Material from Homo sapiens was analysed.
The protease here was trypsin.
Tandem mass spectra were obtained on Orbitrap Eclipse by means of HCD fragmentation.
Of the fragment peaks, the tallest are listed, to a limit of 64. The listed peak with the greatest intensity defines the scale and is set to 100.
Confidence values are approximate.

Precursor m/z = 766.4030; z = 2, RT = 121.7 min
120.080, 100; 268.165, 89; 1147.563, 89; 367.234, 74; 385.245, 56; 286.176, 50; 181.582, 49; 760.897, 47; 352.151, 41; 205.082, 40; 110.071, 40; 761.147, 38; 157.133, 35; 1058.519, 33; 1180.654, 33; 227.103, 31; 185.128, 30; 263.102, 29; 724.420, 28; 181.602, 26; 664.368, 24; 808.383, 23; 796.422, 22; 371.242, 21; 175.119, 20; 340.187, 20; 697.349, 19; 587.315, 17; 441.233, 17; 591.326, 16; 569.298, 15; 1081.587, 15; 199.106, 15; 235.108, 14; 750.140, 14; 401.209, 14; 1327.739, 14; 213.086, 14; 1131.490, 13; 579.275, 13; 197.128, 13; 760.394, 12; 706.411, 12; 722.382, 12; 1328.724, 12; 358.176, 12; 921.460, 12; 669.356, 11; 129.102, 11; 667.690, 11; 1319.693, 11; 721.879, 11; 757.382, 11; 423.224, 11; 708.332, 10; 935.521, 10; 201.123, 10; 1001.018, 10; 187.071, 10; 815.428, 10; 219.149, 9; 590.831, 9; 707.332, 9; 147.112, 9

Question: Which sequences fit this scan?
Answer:
  ALTVPELTQQVFDA (0.99)

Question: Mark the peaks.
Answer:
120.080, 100 immonium F; 268.165, 89 b3-H2O; 1147.563, 89 y10; 367.234, 74 b4-H2O; 385.245, 56 b4; 286.176, 50 b3; 181.582, 49 none; 760.897, 47 none; 352.151, 41 y3; 205.082, 40 y2; 110.071, 40 none; 761.147, 38 none; 157.133, 35 a2; 1058.519, 33 none; 1180.654, 33 b11; 227.103, 31 int. PE; 185.128, 30 b2; 263.102, 29 int. FD; 724.420, 28 b7; 181.602, 26 none; 664.368, 24 none; 808.383, 23 y7; 796.422, 22 none; 371.242, 21 none; 175.119, 20 none; 340.187, 20 int. PEL; 697.349, 19 int. PELTQQ; 587.315, 17 none; 441.233, 17 int. PELT; 591.326, 16 none; 569.298, 15 none; 1081.587, 15 b10; 199.106, 15 int. PE-CO; 235.108, 14 int. FD-CO; 750.140, 14 none; 401.209, 14 none; 1327.739, 14 b12; 213.086, 14 none; 1131.490, 13 none; 579.275, 13 y5; 197.128, 13 int. VP; 760.394, 12 none; 706.411, 12 b7-H2O; 722.382, 12 none; 1328.724, 12 none; 358.176, 12 none; 921.460, 12 y8; 669.356, 11 none; 129.102, 11 none; 667.690, 11 none; 1319.693, 11 none; 721.879, 11 none; 757.382, 11 none; 423.224, 11 none; 708.332, 10 none; 935.521, 10 b9-H2O; 201.123, 10 int. TV; 1001.018, 10 none; 187.071, 10 y2-H2O; 815.428, 10 none; 219.149, 9 none; 590.831, 9 none; 707.332, 9 y6; 147.112, 9 none

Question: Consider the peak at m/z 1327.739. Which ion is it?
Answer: Peak m/z 1327.739 -> b12: the first 12 residues (ALTVPELTQQVF), charge 1+.